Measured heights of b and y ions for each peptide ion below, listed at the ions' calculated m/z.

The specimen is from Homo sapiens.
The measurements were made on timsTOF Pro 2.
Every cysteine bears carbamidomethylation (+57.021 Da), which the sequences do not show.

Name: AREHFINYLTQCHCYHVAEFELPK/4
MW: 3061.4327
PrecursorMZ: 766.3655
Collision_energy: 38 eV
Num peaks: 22
244.166 100 y2
321.161 85 b5(2+)
434.725 75 b7(2+)
494.247 55 b4
516.257 78 b8(2+)
572.799 28 b9(2+)
633.361 52 y5
641.315 66 b5
754.399 54 b6
762.403 40 y6
765.364 56 y12(2+)
767.367 96 b12(2+)
833.440 57 y7
932.509 46 y8
959.932 50 y15(2+)
1016.474 67 y16(2+)
1031.506 42 b8
1098.006 38 y17(2+)
1144.590 28 b9
1155.028 52 y18(2+)
1285.104 38 y20(2+)
1392.662 48 y11

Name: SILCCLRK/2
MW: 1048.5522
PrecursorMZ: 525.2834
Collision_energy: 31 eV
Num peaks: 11
201.123 29 b2
303.214 4 y2
314.207 15 b3
416.298 10 y3
474.238 10 b4
576.329 22 y4
736.359 75 y5
747.353 9 b6
849.443 100 y6
903.454 17 b7
962.527 4 y7

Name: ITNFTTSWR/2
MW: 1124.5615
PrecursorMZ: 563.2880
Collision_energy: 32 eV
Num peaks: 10
448.230 32 y3
476.250 8 b4
549.278 52 y4
577.298 18 b5
650.326 51 y5
678.346 19 b6
765.378 16 b7
797.394 29 y6
911.437 100 y7
1012.485 41 y8

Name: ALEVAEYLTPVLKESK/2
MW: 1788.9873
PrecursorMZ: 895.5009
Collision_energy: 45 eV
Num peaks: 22
314.171 28 b3
413.239 62 b4
484.277 56 b5
491.282 43 y4
604.366 33 y5
613.319 18 b6
703.435 17 y6
776.383 28 b7
800.488 20 y7
889.467 48 b8
901.535 100 y8
990.514 30 b9
1014.619 7 y9
1177.683 36 y10
1186.635 11 b11
1299.719 15 b12
1306.725 14 y11
1377.762 58 y12
1476.831 11 y13
1556.857 12 b14
1605.873 49 y14
1643.889 42 b15

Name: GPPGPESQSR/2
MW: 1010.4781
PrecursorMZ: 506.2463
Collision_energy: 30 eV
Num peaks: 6
309.156 45 b4
477.242 20 y4
606.284 41 y5
703.337 33 y6
760.358 50 y7
857.411 100 y8

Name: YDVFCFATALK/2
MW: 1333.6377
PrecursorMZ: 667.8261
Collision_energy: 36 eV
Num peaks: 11
279.098 13 b2
331.234 74 y3
378.166 100 b3
432.282 22 y4
503.319 65 y5
525.234 40 b4
650.387 75 y6
810.418 82 y7
957.486 91 y8
1056.555 70 y9
1171.582 10 y10

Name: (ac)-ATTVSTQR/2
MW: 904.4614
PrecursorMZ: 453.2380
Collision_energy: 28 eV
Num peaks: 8
303.178 21 y2
316.150 30 b3
404.225 15 y3
491.257 100 y4
590.326 56 y5
691.373 67 y6
731.357 14 b7
792.421 20 y7